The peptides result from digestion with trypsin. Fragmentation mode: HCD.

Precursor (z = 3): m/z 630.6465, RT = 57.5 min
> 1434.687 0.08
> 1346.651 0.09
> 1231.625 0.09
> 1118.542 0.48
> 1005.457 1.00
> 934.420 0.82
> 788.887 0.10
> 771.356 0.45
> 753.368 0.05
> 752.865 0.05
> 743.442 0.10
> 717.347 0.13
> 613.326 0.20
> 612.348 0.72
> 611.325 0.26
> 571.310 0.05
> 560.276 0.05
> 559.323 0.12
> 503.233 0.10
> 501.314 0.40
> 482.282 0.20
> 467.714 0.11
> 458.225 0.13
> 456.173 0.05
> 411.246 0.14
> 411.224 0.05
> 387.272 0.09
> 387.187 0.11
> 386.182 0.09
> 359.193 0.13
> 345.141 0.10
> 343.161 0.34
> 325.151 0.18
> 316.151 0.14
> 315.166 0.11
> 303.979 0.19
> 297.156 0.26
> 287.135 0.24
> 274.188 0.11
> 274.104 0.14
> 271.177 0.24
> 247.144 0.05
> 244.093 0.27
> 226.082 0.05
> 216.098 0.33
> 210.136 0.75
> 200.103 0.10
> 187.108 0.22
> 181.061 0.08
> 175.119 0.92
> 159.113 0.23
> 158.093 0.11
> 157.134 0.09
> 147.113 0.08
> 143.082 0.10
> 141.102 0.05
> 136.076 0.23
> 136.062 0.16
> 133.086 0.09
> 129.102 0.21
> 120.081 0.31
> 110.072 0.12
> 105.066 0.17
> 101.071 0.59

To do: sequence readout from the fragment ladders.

Precursor m/z = 630.6465, charge = 3+, neutral mass = 1888.918 Da.

Take water plus a proton (19.018) as the start and read the y series from the C-terminus:
y1 175.119: +156.101 = R
y2 274.188: +99.069 = V
y3 411.246: +137.058 = H
y4 482.282: +71.036 = A
y5 611.325: +129.043 = E
y6 771.356: +160.031 = C(+57.02)
y7 934.420: +163.064 = Y
y8 1005.457: +71.037 = A
y9 1118.542: +113.085 = L/I
y10 1231.625: +113.083 = L/I
y11 1346.651: +115.026 = D
MH+ exceeds the last y ion by 543.27, corresponding to a gap (residues unknown)

b-ion ladder, read starting at the N-terminus, from a single proton (1.007):
b2 187.108: +186.101 = possibly S + V (order not shown)
b3 315.166: +128.058 = Q

From b 315.166, y 1346.651 and the neutral mass: 229.12 = possibly Q + T (order not shown)

Result: {186.101}Q{229.12}DLLAYC[Carbamidomethyl]EAHVR, incomplete where a mass is shown. L stands for leucine or isoleucine, which have the same mass.

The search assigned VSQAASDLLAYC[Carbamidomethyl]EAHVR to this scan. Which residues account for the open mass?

The gap of 186.101 is VS, calculated 186.100.
The gap of 229.12 is AAS, calculated 229.106.
Whole peptide: calculated 1888.910 Da, measured 1888.918.

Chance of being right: 99%
Ion assignments:
* 175.119 = y1
* 274.188 = y2
* 411.246 = y3
* 482.282 = y4
* 611.325 = y5
* 771.356 = y6
* 386.182 = y6(2+)
* 934.420 = y7
* 467.714 = y7(2+)
* 1005.457 = y8
* 503.233 = y8(2+)
* 1118.542 = y9
* 1231.625 = y10
* 1346.651 = y11
* 717.347 = y12(2+)
* 752.865 = y13(2+)
* 187.108 = b2
* 315.166 = b3
* 158.093 = y1-NH3
* 297.156 = b3-H2O
* 159.113 = a2
* 143.082 = AA internal
* 200.103 = QA internal
* 216.098 = SQ internal
* 274.104 = ASD internal
* 287.135 = SQA internal
* 316.151 = SDL internal
* 345.141 = AASD internal
* 387.187 = ASDL internal
* 101.071 = imm Q
* 110.072 = imm H
* 136.076 = imm Y
* 753.368 = y13(2+) iso1